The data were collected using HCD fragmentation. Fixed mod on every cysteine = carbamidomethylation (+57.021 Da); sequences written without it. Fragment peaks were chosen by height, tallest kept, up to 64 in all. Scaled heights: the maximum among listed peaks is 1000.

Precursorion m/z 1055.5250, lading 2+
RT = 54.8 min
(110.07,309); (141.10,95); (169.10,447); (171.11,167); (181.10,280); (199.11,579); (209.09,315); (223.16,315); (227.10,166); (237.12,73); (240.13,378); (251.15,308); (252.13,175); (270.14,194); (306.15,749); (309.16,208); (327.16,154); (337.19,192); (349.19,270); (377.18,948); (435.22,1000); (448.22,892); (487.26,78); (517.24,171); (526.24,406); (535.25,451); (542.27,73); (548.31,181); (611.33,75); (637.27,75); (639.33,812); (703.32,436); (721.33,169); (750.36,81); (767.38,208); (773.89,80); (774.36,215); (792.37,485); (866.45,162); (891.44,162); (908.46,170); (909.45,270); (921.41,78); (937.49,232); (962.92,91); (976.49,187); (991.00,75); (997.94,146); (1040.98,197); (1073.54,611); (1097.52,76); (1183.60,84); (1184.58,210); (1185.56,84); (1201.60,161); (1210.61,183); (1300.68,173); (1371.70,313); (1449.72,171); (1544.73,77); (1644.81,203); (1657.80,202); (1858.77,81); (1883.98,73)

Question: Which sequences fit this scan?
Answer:
* EPPAASWAVQPHYQLPTAF - firm

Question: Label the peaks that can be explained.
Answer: 237.12 y2; 435.22 y4; 548.31 y5; 976.49 y8; 1073.54 y9; 1201.60 y10; 1371.70 y12; 1644.81 y14; 991.00 y18(2+); 227.10 b2; 909.45 b9; 1183.60 y10-H2O; 1184.58 y10-NH3; 209.09 b2-H2O; 306.15 b3-H2O; 377.18 b4-H2O; 448.22 b5-H2O; 535.25 b6-H2O; 721.33 b7-H2O; 792.37 b8-H2O; 891.44 b9-H2O; 1544.73 b14-H2O; 1657.80 b15-H2O; 199.11 a2; 141.10 internal PA-CO; 169.10 internal PA; 171.11 internal AV; 240.13 internal PAA; 252.13 internal PTA-H2O; 270.14 internal PTA; 327.16 internal PAAS; 337.19 internal PPAA; 526.24 internal QPHY; 542.27 internal HYQL; 639.33 internal PHYQL; 110.07 immonium H

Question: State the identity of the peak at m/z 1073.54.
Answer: You are looking at y9 at m/z 1073.54, which corresponds to the last 9 residues (PHYQLPTAF), charge 1+.